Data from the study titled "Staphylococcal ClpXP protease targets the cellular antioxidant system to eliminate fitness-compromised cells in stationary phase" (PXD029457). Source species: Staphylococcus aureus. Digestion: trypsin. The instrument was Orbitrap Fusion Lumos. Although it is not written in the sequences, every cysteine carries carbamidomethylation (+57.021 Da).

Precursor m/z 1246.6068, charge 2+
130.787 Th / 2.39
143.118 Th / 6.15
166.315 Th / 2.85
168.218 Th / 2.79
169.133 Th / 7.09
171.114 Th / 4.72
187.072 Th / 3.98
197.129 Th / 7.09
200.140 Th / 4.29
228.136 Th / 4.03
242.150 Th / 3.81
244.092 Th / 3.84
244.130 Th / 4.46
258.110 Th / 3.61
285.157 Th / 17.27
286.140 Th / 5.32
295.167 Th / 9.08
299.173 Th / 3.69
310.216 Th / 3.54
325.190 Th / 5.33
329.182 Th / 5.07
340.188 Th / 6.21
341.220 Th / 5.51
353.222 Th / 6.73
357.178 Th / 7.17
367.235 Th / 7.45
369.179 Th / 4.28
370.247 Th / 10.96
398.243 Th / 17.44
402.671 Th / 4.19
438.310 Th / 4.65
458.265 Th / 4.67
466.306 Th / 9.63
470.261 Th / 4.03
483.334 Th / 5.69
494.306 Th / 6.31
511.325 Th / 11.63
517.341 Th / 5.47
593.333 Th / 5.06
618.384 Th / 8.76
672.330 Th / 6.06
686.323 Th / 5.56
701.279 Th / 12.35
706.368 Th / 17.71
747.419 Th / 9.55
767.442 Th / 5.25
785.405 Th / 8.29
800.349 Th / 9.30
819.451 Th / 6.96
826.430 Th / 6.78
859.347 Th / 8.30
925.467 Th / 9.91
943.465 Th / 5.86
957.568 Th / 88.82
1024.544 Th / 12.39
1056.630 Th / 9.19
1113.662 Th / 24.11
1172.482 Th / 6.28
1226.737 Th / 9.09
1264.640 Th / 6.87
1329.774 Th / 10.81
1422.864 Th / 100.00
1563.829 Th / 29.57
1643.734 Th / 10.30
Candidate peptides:
1. GVSVEAELGTVGGQEDDVVADGIIY (prob. 90%)
Mods: none
Formula: C107H170N26O42
Theoretical neutral mass: 2491.1966 Da
Intensity explained: 11%
Bond coverage: 6 of 24
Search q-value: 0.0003
From protein: Fructose-bisphosphate aldolase (fba, P67477)
Location: 131-155
Observed mass: 2491.199 Da
Specificity: one end was not made by the enzyme
Fragment ions: 295.167 (y2+) | 244.130 (b3+) | 672.330 (b7+) | 785.405 (b8+) | 943.465 (b10+) | 1643.734 (b17+) | 325.190 (b4-H2O+) | 925.467 (b10-H2O+) | 1024.544 (b11-H2O+)